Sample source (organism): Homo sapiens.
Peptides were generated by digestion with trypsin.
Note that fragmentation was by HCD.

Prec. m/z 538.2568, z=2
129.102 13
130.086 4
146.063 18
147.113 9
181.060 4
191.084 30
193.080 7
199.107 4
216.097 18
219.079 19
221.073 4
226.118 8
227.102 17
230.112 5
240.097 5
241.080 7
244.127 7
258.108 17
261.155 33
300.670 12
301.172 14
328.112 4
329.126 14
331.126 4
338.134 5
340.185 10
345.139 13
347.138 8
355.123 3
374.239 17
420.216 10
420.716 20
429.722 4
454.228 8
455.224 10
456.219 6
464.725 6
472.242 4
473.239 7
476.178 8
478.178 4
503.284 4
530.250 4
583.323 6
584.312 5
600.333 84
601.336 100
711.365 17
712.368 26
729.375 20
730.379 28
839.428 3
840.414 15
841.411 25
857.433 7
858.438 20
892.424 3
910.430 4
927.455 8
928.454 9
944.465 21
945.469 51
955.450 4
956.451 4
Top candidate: MSQEPEINK - near certain, 99%
PTMs: none
Elemental formula: C44H74N12O17S
Calculated monoisotopic mass: 1074.5016 Da
Mass error: -2.3 ppm
Bond coverage: 8 of 8
Observed mass: 1074.499 Da
Fragment ions:
147.113: y1
261.155: y2
374.239: y3
503.284: y4
600.333: y5
300.670: y5^2
729.375: y6
857.433: y7
944.465: y8
219.079: b2
347.138: b3
476.178: b4
129.102: y1-H2O
130.086: y1-NH3
244.127: y2-NH3
711.365: y6-H2O
839.428: y7-H2O
840.414: y7-NH3
420.216: y7-H2O^2
329.126: b3-H2O
191.084: a2
199.107: int. EP-CO
216.097: int. SQ
227.102: int. EP
230.112: int. QE-CO
240.097: int. QE-H2O
258.108: int. QE
340.185: int. PEI
345.139: int. SQE
454.228: int. PEIN